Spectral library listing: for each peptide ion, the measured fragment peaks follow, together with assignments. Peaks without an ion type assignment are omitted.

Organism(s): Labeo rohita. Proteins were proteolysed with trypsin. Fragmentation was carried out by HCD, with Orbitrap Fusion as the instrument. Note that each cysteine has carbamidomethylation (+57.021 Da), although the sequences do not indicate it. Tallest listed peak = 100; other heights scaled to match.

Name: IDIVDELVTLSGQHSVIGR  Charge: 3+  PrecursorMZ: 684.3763
[175.117,6] = y1
[185.163,24] = IV-CO internal
[187.142,5] = TL-CO internal
[201.122,43] = a2
[213.158,13] = IV internal
[215.101,9] = VD internal
[215.137,5] = TL internal
[217.079,4] = DE-CO internal
[229.116,74] = b2
[232.138,19] = y2
[243.132,6] = EL internal
[245.075,32] = DE internal
[314.204,11] = a3
[328.184,14] = DIV internal
[342.199,54] = b3
[344.142,24] = VDE internal
[345.222,15] = y3
[358.158,43] = DEL internal
[413.271,8] = a4
[427.232,8] = y8++
[441.267,6] = b4
[443.210,6] = DIVD internal
[444.289,8] = y4
[457.226,36] = IVDE internal
[470.748,17] = y9++
[527.289,17] = y10++
[531.321,22] = y5
[556.294,8] = b5
[577.813,49] = y11++
[618.338,4] = y12-H2O++
[627.347,36] = y12++
[668.377,23] = y6
[739.403,6] = y14-H2O++
[748.409,14] = y14++
[796.435,9] = y7
[805.922,47] = y15++
[846.451,4] = y16-H2O++
[853.455,47] = y8
[855.455,36] = y16++
[911.995,10] = y17++
[940.486,93] = y9
[969.508,11] = y18++
[1053.569,42] = y10
[1136.607,5] = y11-H2O
[1137.595,5] = y11-NH3
[1154.615,100] = y11
[1253.683,31] = y12
[1366.763,7] = y13
Confidence: confident, 99%

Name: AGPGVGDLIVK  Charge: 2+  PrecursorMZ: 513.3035
[129.101,19] = y1-H2O
[130.085,10] = y1-NH3
[147.112,21] = y1
[212.102,5] = GPG internal
[246.180,18] = y2
[254.148,7] = PGV internal
[255.145,5] = a4
[283.138,13] = b4
[286.139,7] = GDL internal
[311.169,5] = GPGV internal
[354.211,16] = a5
[359.265,4] = y3
[382.204,5] = b5
[399.221,9] = GDLI internal
[426.195,6] = PGVGD internal
[449.271,100] = y9++
[472.348,12] = y4
[477.782,8] = y10++
[539.274,6] = PGVGDL internal
[644.393,54] = y6
[743.461,20] = y7
[800.481,61] = y8
[897.532,6] = y9
Confidence: confident, 99%

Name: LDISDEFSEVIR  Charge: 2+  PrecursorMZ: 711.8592
[120.080,37] = imm F
[175.118,11] = y1
[201.122,29] = a2
[217.079,5] = SE internal
[229.117,36] = b2
[245.076,3] = DE internal
[288.201,4] = y2
[298.138,5] = DIS-H2O internal
[316.149,7] = DIS internal
[332.107,3] = SDE internal
[342.200,9] = b3
[387.269,5] = y3
[411.220,3] = b4-H2O
[429.231,4] = b4
[516.311,6] = y4
[603.342,24] = y5
[750.408,33] = y6
[861.448,4] = y7-H2O
[862.427,3] = y7-NH3
[879.450,23] = y7
[994.475,38] = y8
[1063.494,7] = y9-H2O
[1081.506,100] = y9
[1194.588,20] = y10
[1309.613,13] = y11
Confidence: confident, 99%

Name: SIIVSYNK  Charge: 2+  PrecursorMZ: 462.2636
[129.101,44] = y1-H2O
[130.085,9] = y1-NH3
[136.075,12] = imm Y
[147.112,15] = y1
[173.127,100] = a2
[185.164,12] = IV-CO internal
[201.122,27] = b2
[213.158,7] = IV internal
[223.106,5] = SY-CO internal
[243.142,2] = y2-H2O
[244.128,6] = y2-NH3
[251.101,4] = SY internal
[261.154,19] = y2
[282.179,3] = IVS-H2O internal
[300.191,4] = IVS internal
[314.206,5] = b3
[365.143,3] = SYN internal
[424.216,10] = y3
[511.247,32] = y4
[610.315,25] = y5
[706.370,3] = y6-NH3
[723.397,31] = y6
Confidence: confident, 99%

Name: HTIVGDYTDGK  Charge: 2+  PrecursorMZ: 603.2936
[110.070,100] = imm H
[129.101,82] = y1-H2O
[130.085,10] = y1-NH3
[136.074,15] = imm Y
[147.111,18] = y1
[204.132,35] = y2
[211.117,11] = a2
[215.137,9] = TI internal
[239.112,57] = b2
[274.100,6] = TDG internal
[319.159,17] = y3
[420.205,15] = y4
[451.262,9] = b4
[583.267,19] = y5
[594.282,73] = parent-H2O++
[605.294,10] = b6-H2O
[623.305,11] = b6
[737.302,7] = y7-H2O
[755.313,27] = y7
[786.370,7] = b7
[854.380,28] = y8
[967.461,53] = y9
[1068.507,32] = y10
Confidence: confident, 99%